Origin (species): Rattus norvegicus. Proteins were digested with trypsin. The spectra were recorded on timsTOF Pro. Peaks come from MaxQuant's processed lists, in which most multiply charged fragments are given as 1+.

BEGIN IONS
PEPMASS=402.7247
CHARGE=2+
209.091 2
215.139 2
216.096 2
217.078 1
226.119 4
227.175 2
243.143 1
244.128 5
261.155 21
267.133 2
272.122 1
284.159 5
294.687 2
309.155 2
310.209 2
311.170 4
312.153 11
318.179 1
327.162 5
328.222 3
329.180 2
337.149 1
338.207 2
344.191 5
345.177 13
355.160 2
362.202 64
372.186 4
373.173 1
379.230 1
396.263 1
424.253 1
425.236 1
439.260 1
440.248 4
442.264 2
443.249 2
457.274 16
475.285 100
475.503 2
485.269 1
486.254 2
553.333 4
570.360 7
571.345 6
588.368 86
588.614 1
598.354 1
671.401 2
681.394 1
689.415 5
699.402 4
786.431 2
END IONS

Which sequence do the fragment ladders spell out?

Precursor m/z = 402.7247, charge = 2+, neutral mass = 803.435 Da.

y fragments, read from the C-terminus, starting with one water and one proton (19.018):
y2 261.155: +242.137 = a gap, perhaps E + L/I, or K + N
y3 362.202: +101.047 = T
y4 475.285: +113.083 = L/I
y5 588.368: +113.083 = L/I
y6 689.415: +101.047 = T
Remaining mass between the last y ion and MH+: 115.03 = D

b series from the N-terminal end, starting value H+ (1.007):
b2 217.078: +216.071 = a gap, perhaps D + T, or E + S
b4 443.249: +226.171 = maybe L/I + L/I
From the final b ion to the whole peptide (MH+ minus water): 343.18 = unidentified residues

Putting the steps together: DTLLT[242.137]. This is not a full sequence. L is written for L/I.

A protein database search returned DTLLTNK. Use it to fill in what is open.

NK weighs 242.138, for the gap of 242.137.
Peptide mass: 803.439 Da (calculated).

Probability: 99%
Peaks accounted for:
mz,ion
215.139,int(TL)
216.096,int(TN)
217.078,b2
227.175,int(LL)
243.143,y2-H2O
244.128,y2-NH3
261.155,y2
294.687,y5++
310.209,int(TLL-H2O)
311.170,int(LTN-H2O)
312.153,b3-H2O
328.222,int(TLL)
329.180,int(LTN)
344.191,y3-H2O
345.177,y3-NH3
362.202,y3
425.236,b4-H2O
442.264,int(LLTN)
443.249,b4
457.274,y4-H2O
475.285,y4
570.360,y5-H2O
571.345,y5-NH3
588.368,y5
671.401,y6-H2O
689.415,y6